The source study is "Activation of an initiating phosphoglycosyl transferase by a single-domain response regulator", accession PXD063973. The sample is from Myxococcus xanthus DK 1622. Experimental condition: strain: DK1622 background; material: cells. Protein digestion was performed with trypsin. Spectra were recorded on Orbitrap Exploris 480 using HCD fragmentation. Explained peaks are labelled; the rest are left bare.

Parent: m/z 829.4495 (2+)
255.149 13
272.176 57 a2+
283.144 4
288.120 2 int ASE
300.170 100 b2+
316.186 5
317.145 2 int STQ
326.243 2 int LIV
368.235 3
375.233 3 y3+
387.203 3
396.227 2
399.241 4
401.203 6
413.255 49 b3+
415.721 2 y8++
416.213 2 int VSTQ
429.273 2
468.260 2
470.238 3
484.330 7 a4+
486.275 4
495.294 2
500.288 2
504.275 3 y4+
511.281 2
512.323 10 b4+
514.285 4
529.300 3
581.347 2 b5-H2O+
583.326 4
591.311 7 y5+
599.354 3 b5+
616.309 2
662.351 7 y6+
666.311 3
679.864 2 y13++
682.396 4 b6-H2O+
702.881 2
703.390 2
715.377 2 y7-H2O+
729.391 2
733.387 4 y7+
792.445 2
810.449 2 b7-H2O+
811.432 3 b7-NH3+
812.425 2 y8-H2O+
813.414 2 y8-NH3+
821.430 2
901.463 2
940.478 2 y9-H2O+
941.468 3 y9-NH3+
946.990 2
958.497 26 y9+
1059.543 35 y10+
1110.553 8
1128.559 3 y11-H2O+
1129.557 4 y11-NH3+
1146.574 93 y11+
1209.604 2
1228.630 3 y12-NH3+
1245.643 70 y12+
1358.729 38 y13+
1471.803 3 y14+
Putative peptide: WLIVSTQPAASESLR (0.99)
Theoretical neutral mass: 1656.8835 Da; Bonds covered: 12 of 14; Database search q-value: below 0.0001; Protein: Polyketide synthase type I (MXAN_4300, Q1D4E8); Observed mass: 1656.884 Da; Stretches of unproven order: S13-R15